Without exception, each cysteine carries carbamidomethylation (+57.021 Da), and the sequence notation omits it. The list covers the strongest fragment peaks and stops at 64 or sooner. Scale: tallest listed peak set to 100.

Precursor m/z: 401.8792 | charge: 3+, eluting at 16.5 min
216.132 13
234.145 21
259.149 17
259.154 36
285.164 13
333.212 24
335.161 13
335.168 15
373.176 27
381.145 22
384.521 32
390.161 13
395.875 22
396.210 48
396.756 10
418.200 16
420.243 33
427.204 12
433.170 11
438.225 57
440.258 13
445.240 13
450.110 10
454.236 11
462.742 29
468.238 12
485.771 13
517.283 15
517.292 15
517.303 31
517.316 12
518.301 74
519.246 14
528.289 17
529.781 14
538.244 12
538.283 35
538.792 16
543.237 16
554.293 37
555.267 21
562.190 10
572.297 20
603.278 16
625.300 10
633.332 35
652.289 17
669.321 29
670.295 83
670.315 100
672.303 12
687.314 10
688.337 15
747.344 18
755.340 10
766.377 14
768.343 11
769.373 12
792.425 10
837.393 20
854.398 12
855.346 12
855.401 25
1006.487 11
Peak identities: b6-NH3+ 670.30; y8++ 438.23; precursor-NH3+++ 396.21; b5-H2O+ 554.29; y5++ 259.15; y10++ 538.28; y4+ 420.24; y5+ 517.30; b6-H2O+ 669.32; y3+ 333.21; precursor-H2O+++ 395.88; b5-NH3+ 555.27; y2+ 234.15; b5+ 572.30; y7+ 747.34; b7-H2O+ 766.38; y10-NH3++ 529.78; y9-H2O++ 485.77; b6-H2O++ 335.16; b4-NH3+ 440.26; y2-H2O+ 216.13; b8-H2O++ 427.20; b8-NH3+ 854.40
Peptide: QSLKDDPSVSK - 99%
Molecular formula: C50H86N14O20
Calculated monoisotopic mass: 1202.6143 Da
Intensity explained: 44%
Bond coverage: 8 of 10
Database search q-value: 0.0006
Protein: Immunoglobulin G-binding protein A (spa, P38507)
Position in protein: 301-311
Protein's organism: Staphylococcus aureus
Neutral mass: 1202.616 Da

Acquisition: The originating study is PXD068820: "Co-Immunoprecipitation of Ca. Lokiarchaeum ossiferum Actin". This sample is of Candidatus Lokiarchaeum ossiferum origin. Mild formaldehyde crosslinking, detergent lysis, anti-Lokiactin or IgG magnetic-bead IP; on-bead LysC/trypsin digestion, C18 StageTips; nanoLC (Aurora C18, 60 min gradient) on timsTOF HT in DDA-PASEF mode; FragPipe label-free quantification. The sample: material: formaldehyde-crosslinked cell lysate; treatment: anti-Lokiactin antibody pull-down; extract: immunoprecipitation, on-bead digest. Protease for the digest: trypsin. Measurements were performed with timsTOF HT as the instrument.